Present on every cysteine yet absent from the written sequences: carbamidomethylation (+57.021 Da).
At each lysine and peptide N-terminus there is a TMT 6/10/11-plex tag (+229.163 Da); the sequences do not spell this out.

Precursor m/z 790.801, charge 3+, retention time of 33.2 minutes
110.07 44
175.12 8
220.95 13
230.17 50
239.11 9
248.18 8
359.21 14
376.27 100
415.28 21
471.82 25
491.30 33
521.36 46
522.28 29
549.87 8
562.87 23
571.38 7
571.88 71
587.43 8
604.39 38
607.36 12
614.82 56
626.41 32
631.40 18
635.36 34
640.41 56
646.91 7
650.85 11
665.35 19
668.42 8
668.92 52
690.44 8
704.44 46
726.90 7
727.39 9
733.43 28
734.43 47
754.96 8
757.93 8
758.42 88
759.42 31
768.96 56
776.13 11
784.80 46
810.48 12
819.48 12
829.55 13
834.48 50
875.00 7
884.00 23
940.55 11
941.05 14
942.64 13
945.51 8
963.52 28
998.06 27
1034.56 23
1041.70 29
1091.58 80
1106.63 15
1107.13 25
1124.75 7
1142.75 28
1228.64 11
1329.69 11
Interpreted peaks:
| m/z | ion |
|---|---|
| 376.27 | y1 |
| 491.30 | y2 |
| 604.39 | y3 |
| 733.43 | y4 |
| 834.48 | y5 |
| 963.52 | y6 |
| 1034.56 | y7 |
| 1091.58 | y8 |
| 1228.64 | y9 |
| 614.82 | y9²⁺ |
| 1329.69 | y10 |
| 665.35 | y10²⁺ |
| 587.43 | b1 |
| 829.55 | b3 |
| 415.28 | b3²⁺ |
| 942.64 | b4 |
| 471.82 | b4²⁺ |
| 1041.70 | b5 |
| 521.36 | b5²⁺ |
| 1142.75 | b6 |
| 571.88 | b6²⁺ |
| 640.41 | b7²⁺ |
| 668.92 | b8²⁺ |
| 704.44 | b9²⁺ |
| 768.96 | b10²⁺ |
| 819.48 | b11²⁺ |
| 884.00 | b12²⁺ |
| 940.55 | b13²⁺ |
| 998.06 | b14²⁺ |
| 945.51 | y6-H2O |
| 1124.75 | b6-H2O |
| 562.87 | b6-H2O²⁺ |
| 631.40 | b7-H2O²⁺ |
| 810.48 | b11-H2O²⁺ |
| 875.00 | b12-H2O²⁺ |
| 784.80 | prec-H2O³⁺ |
| 239.11 | TH internal |
| 110.07 | imm. H |
| 230.17 | intact tag |
| 941.05 | b13²⁺ 13C |
Rank 1: KIELVTHGAETELDK (very high)
Mods: only the fixed ones | Molecular formula: C97[13C]12H183N22[15N]3O32 | Calculated monoisotopic mass: 2369.3775 Da | Bonds covered: 13 of 14 | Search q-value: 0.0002 | Observed mass: 2369.381 Da

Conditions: In terms of species, the sample is from Oceanidesulfovibrio marinus. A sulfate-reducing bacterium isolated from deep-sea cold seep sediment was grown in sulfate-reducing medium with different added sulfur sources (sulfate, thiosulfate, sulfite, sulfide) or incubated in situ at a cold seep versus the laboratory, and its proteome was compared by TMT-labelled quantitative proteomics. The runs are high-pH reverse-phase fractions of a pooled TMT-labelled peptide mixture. Experimental condition: run type: fraction series; strain: CS1; material: cells. Digested with trypsin. The spectra come from Q Exactive Plus, and fragmentation was by HCD.